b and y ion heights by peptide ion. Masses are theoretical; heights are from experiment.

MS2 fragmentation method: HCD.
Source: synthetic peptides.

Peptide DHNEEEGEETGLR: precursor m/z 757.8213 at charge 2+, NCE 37
175.119 183 y_1
253.093 999 b_2
367.136 200 b_3
761.379 434 y_7
890.421 321 y_8
1019.464 423 y_9
1148.507 273 y_10
1262.550 607 y_11

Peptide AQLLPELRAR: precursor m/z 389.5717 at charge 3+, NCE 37
175.119 140 y_1
200.103 243 b_2
201.632 9 y_3²⁺
246.156 70 y_2
258.174 420 y_4²⁺
313.187 24 b_3
322.696 40 y_5²⁺
371.222 999 y_6²⁺
402.257 13 y_3
427.764 248 y_7²⁺
484.306 88 y_8²⁺
515.341 67 y_4
548.335 4 y_9²⁺
644.384 42 y_5
741.437 202 y_6
854.521 7 y_7

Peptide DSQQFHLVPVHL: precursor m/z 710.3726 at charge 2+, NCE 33
132.102 86 y_1
203.066 49 b_2
269.161 999 y_2
331.125 59 b_3
368.229 51 y_3
407.750 30 y_7²⁺
459.183 126 b_4
465.282 547 y_4
478.235 40 b_8²⁺
481.285 14 y_8²⁺
526.762 48 b_9²⁺
564.350 147 y_5
606.252 84 b_5
609.343 35 y_10²⁺
677.434 45 y_6
743.311 238 b_6
814.493 93 y_7
856.395 262 b_7
955.463 401 b_8
961.562 407 y_8
1052.516 37 b_9
1089.620 20 y_9
1151.584 201 b_10

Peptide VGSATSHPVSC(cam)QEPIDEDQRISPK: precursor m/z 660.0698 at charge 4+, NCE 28
147.113 11 y_1
157.097 226 b_2
244.129 61 b_3
244.166 85 y_2
315.166 15 b_4
331.198 35 y_3
364.724 101 y_6²⁺
422.238 10 y_7²⁺
433.230 69 y_11³⁺
486.759 60 y_8²⁺
542.248 18 b_11²⁺
544.273 32 y_9²⁺
572.274 65 y_14³⁺
600.815 13 y_10²⁺
606.277 22 b_12²⁺
640.305 29 b_7
649.341 549 y_11²⁺
666.658 106 y_17³⁺
670.799 31 b_13²⁺
712.344 51 y_18³⁺
713.862 79 y_12²⁺
728.441 14 y_6
737.358 20 b_8
741.355 56 y_19³⁺
769.694 29 b_21³⁺
775.038 198 y_20³⁺
777.892 50 y_13²⁺
798.705 129 b_22³⁺
798.717 129 y_21³⁺
827.727 481 y_22³⁺
836.426 15 b_9
846.734 999 y_23³⁺
857.907 21 y_14²⁺
897.902 32 b_17²⁺
901.423 82 y_15²⁺
972.511 17 y_8
999.483 224 y_17²⁺
1083.489 12 b_11
1087.538 21 y_9
1297.675 38 y_11
1340.590 14 b_13

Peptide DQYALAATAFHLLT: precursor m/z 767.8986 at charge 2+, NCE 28
120.066 15 y_1
233.150 31 y_2
244.093 999 b_2
407.156 566 b_3
478.193 485 b_4
483.293 145 y_4
529.306 2 y_10²⁺
591.277 150 b_5
595.285 41 b_11²⁺
630.361 70 y_5
646.356 7 y_12²⁺
651.828 19 b_12²⁺
662.314 100 b_6
701.398 70 y_6
733.352 48 b_7
802.446 116 y_7
834.399 17 b_8
873.483 188 y_8
905.436 4 b_9
944.520 288 y_9
1052.505 4 b_10
1057.604 185 y_10
1128.641 126 y_11
1189.564 21 b_11
1291.704 105 y_12
1302.648 38 b_12
1415.732 5 b_13

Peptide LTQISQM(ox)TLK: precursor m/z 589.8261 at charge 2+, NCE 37
147.113 854 y_1
215.139 571 b_2
260.197 205 y_2
343.198 148 b_3
361.245 175 y_3
508.280 310 y_4
636.339 192 y_5
723.371 999 y_6
836.455 700 y_7

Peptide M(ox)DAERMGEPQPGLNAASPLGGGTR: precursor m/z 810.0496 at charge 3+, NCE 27
175.119 28 y_1
263.070 49 b_2
329.188 106 y_7²⁺
334.107 30 b_3
390.210 29 y_4
447.231 107 y_5
468.681 62 b_8²⁺
517.208 116 b_9²⁺
560.315 32 y_6
581.237 191 b_10²⁺
629.763 30 b_11²⁺
634.341 999 y_14²⁺
657.368 547 y_7
658.274 154 b_12²⁺
714.816 84 b_13²⁺
744.400 516 y_8
746.897 95 y_16²⁺
750.291 40 b_6
771.837 55 b_14²⁺
807.356 205 b_15²⁺
815.437 583 y_9
842.875 27 b_16²⁺
886.474 323 y_10
936.355 648 b_8
1000.517 462 y_11
1033.408 33 b_9
1083.540 35 y_22²⁺
1113.601 57 y_12
1161.466 764 b_10
1170.623 63 y_13
1267.675 425 y_14
1315.541 55 b_12
1428.625 44 b_13

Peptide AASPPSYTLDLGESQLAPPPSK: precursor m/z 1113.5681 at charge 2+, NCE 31
143.081 13 b_2
147.113 9 y_1
230.114 20 b_3
234.145 13 y_2
327.166 11 b_4
331.198 88 y_3
424.219 10 b_5
428.250 282 y_4
511.251 10 b_6
525.303 999 y_5
596.340 74 y_6
674.314 36 b_7
709.424 11 y_7
775.362 48 b_8
837.483 6 y_8
888.446 21 b_9
924.515 28 y_9
950.489 6 y_18²⁺
999.015 251 y_19²⁺
1003.473 7 b_10
1042.531 7 y_20²⁺
1053.557 14 y_10
1110.579 72 y_11
1116.557 11 b_11
1173.579 8 b_12
1223.663 38 y_12
1302.621 2 b_13
1338.690 47 y_13
1451.774 22 y_14
1552.822 32 y_15
1701.833 5 b_17
1715.885 10 y_16
1802.917 7 y_17
1899.970 16 y_18
1997.023 3 y_19

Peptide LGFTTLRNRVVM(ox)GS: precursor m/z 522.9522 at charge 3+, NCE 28
106.050 19 y_1
163.071 17 y_2
171.113 78 b_2
310.107 6 y_3
318.181 8 b_3
409.175 2 y_4
419.229 3 b_4
467.748 3 y_8²⁺
524.290 11 y_9²⁺
530.307 7 b_9²⁺
574.814 52 y_10²⁺
579.841 5 b_10²⁺
625.338 192 y_11²⁺
629.375 20 b_11²⁺
698.872 391 y_12²⁺
702.893 52 b_12²⁺
727.383 999 y_13²⁺
731.403 30 b_13²⁺
778.388 2 y_7

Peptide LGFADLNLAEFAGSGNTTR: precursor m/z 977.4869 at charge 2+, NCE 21
175.119 110 y_1
276.167 79 y_2
318.181 44 b_3
377.214 85 y_3
389.218 64 b_4
491.257 66 y_4
504.245 229 b_5
548.279 223 y_5
617.329 252 b_6
635.311 175 y_6
692.332 836 y_7
731.372 255 b_7
763.369 542 y_8
818.900 56 y_16²⁺
844.456 335 b_8
892.434 146 y_17²⁺
910.438 678 y_9
915.493 253 b_9
920.945 47 y_18²⁺
1039.480 692 y_10
1044.536 273 b_10
1110.517 999 y_11
1191.604 204 b_11
1223.601 336 y_12
1262.642 281 b_12
1319.663 85 b_13
1337.644 465 y_13
1406.695 89 b_14
1450.729 168 y_14
1463.717 21 b_15
1565.755 153 y_15
1678.807 30 b_17
1779.855 33 b_18

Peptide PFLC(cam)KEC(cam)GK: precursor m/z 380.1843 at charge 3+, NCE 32
147.113 218 y_1
204.134 362 y_2
245.128 587 b_2
311.155 42 y_5²⁺
358.213 207 b_3
364.165 867 y_3
388.194 13 b_6²⁺
391.170 593 y_6²⁺
447.712 309 y_7²⁺
493.208 693 y_4
518.243 54 b_4
521.246 159 y_8²⁺
621.302 613 y_5
646.338 9 b_5
781.333 999 y_6
894.417 164 y_7